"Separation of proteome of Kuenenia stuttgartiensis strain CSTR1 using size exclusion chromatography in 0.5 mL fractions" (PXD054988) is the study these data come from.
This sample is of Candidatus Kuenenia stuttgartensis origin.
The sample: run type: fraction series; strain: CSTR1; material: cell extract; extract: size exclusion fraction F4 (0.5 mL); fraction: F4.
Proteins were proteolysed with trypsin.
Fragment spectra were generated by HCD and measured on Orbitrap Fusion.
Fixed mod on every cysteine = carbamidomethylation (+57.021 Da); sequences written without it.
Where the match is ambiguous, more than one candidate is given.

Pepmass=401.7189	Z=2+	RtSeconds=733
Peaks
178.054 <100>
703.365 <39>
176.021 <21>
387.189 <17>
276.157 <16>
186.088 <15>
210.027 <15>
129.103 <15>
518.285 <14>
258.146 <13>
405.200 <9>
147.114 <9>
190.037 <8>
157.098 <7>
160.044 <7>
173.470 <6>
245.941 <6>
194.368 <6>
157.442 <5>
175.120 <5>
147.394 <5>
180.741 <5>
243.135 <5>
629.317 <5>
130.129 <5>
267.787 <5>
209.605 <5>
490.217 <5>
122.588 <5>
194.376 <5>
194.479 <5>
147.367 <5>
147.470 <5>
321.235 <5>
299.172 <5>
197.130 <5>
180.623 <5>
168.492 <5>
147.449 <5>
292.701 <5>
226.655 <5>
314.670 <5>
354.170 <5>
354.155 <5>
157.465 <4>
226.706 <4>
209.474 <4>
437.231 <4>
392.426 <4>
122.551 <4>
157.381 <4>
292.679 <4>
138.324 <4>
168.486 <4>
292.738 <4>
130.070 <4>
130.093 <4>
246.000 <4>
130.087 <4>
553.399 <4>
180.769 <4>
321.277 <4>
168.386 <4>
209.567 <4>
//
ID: VGQIEEK (secure)
Mods: none; Chemical formula: C34H59N9O13; Calculated monoisotopic mass: 801.4232 Da; Mass error: +0.0 ppm; Source protein: Polyribonucleotide nucleotidyltransferase (pnp, Q1PVN2); Residues: 153-159; Measured neutral mass: 801.423 Da
Fragment annotation: 129.10 [a2]; 130.09 [y1-17]; 147.11 [y1]; 157.10 [b2]; 258.15 [y2-18]; 276.16 [y2]; 299.17 [int. GQI]; 314.67 [y5-18^2]; 387.19 [y3-18]; 405.20 [y3]; 518.29 [y4]; 629.32 [y5-17]; 703.37 [y6]